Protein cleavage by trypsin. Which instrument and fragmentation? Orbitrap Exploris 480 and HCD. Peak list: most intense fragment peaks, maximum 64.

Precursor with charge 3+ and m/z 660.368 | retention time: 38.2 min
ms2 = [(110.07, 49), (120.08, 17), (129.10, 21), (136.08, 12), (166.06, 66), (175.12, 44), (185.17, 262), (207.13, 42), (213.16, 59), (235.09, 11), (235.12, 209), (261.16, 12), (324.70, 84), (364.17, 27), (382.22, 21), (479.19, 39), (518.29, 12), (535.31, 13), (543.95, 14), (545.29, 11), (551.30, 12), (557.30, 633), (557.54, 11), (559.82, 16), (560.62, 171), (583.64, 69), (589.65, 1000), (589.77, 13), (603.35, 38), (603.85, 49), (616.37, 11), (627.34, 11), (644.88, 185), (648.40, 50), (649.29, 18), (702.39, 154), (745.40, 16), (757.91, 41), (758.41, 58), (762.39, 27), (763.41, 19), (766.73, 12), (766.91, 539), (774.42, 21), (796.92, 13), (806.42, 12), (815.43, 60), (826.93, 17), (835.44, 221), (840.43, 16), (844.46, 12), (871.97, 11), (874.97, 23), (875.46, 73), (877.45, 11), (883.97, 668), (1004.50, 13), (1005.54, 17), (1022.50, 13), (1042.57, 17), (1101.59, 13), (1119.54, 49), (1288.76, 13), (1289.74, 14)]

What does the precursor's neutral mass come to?
Computed: 1978.082 Da. Method: (m/z − 1.00728) × 3.

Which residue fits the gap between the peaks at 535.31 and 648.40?
Here the gap is 113.09, a match for leucine or isoleucine (L/I) with its residue mass of 113.08.

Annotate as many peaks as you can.
175.12,y1
535.31,y4
648.40,y5
324.70,y5^2+
382.22,y6^2+
559.82,y9^2+
616.37,y10^2+
644.88,y11^2+
702.39,y12^2+
766.91,y13^2+
835.44,y14^2+
557.30,y14^3+
883.97,y15^2+
589.65,y15^3+
627.34,y16^3+
213.16,b2
518.29,y4-17
757.91,y13-18^2+
826.93,y14-17^2+
874.97,y15-18^2+
875.46,y15-17^2+
185.17,a2
207.13,PH-28 internal
235.12,PH internal
261.16,IF internal
479.19,PHED internal
649.29,PHEDGI internal
110.07,immonium H
120.08,immonium F
758.41,y13-18^2+ iso1

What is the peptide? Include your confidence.
1. VIPHEDGILLEDIFGRR 99%